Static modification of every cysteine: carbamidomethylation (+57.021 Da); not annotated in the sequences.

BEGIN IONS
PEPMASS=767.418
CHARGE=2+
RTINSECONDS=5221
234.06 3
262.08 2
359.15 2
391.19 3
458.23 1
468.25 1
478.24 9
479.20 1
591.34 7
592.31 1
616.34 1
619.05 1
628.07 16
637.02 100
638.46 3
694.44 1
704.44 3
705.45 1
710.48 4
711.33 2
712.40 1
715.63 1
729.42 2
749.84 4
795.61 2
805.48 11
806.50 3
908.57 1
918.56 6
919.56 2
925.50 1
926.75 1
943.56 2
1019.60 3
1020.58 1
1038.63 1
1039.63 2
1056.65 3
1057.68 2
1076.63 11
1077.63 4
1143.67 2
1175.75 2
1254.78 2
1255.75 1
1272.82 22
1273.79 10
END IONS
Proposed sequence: NFPVGTLTLLSSER [99%]
Modified residues: none; Chemical formula: C68H112N18O22; Calculated mass: 1532.8199 Da; Intensity explained: 89%; Bond coverage: 11 of 13; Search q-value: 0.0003; Organism: Thermaerobacillus caldiproteolyticus; Measured neutral mass: 1532.821 Da; Residues whose order the peaks leave open: S12-R14
Peak assignments: a2 (234.06), y3 (391.19), y4 (478.24), y4 iso1 (479.20), y5 (591.34), y5 iso1 (592.31), y12-18^2 (628.07), y12^2 (637.02), y6 (704.44), y6 iso1 (705.45), y13^2 (710.48), b7 (729.42), y7 (805.48), y7 iso1 (806.50), y8 (918.56), y8 iso1 (919.56), b9 (943.56), y9 (1019.60), y9 iso1 (1020.58), b10 (1056.65), b10 iso1 (1057.68), y10 (1076.63), y10 iso1 (1077.63), b11 (1143.67), y11 (1175.75), y12-18 (1254.78), y12 (1272.82), y12 iso1 (1273.79)

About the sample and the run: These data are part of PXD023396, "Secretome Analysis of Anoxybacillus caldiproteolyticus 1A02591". The sample material stems from Thermaerobacillus caldiproteolyticus. Sample details: strain: 1A02591; material: culture supernatant (secretome); medium: casein medium (0.3% casein, 0.2% yeast extract, artificial seawater, pH 7.5); time: 12 h growth at 55°C; extract: TCA/acetone precipitated proteins, trypsin digest; genome: JAEILW000000000. The digest was prepared with trypsin. Run on LTQ Orbitrap Elite, fragmented with CID. The fragment scans are low resolution (about ±0.5 m/z).